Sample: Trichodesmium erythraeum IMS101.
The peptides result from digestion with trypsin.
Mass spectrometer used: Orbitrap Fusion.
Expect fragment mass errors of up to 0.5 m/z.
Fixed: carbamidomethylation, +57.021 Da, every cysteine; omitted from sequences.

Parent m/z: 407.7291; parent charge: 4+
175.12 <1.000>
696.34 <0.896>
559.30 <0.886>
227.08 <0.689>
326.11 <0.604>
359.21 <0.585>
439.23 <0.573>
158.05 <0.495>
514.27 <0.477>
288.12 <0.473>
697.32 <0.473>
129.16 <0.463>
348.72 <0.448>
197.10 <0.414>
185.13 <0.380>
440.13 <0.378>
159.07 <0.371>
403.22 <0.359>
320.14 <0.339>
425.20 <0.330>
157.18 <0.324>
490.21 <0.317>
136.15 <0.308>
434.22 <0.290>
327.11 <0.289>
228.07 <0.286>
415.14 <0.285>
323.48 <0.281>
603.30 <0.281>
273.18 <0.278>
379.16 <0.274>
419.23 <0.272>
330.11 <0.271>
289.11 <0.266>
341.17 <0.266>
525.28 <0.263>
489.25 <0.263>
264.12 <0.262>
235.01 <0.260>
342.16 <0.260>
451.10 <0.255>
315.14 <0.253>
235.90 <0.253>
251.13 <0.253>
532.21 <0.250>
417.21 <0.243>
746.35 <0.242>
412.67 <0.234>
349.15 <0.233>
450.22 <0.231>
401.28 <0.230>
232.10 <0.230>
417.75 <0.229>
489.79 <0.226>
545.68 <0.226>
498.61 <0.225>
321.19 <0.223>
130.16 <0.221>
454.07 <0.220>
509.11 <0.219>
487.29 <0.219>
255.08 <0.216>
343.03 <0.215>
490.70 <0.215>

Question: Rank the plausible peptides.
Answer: {"VPEVLLSGHHAEIAR": "99%"}

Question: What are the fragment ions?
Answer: 175.12 y(1), 359.21 y(3), 559.30 y(5), 696.34 y(6), 417.21 y(7)(2+), 489.25 y(9)(2+), 545.68 y(10)(2+), 197.10 b(2), 326.11 b(3), 425.20 b(4), 341.17 y(3)-H2O, 403.22 p-H2O(4+), 697.32 y(6)+i